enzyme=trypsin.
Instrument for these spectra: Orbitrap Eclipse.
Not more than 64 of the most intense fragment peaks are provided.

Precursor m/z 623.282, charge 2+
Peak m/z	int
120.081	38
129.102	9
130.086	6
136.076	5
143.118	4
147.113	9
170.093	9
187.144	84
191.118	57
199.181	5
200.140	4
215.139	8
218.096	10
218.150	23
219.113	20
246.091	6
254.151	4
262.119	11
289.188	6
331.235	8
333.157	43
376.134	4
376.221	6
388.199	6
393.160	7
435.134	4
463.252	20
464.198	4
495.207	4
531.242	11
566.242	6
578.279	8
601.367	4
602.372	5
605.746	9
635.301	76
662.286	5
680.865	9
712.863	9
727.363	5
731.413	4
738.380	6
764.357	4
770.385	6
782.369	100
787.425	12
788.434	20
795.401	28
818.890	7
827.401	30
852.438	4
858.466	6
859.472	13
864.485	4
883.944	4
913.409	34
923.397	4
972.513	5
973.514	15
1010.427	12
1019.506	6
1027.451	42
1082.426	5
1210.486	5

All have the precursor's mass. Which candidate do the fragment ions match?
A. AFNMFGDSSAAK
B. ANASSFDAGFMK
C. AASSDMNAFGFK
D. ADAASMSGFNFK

A, peptide AFNMFGDSSAAK.

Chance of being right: 99%
Peak assignments:
147.113 y(1) +K
218.150 y(2) +A
289.188 y(3) +A
376.221 y(4) +S
463.252 y(5) +S
578.279 y(6) +D
635.301 y(7) +G
782.369 y(8) +F
913.409 y(9) +M
1027.451 y(10) +N
219.113 b(2) +AF
333.157 b(3) +N
464.198 b(4) +M
129.102 y(1)-H2O
130.086 y(1)-NH3
200.140 y(2)-H2O
764.357 y(8)-H2O
1010.427 y(10)-NH3
1082.426 b(11)-NH3
191.118 a(2)
218.096 internal-NM-CO
246.091 internal-NM
262.119 internal-FN
393.160 internal-FNM
120.081 immonium F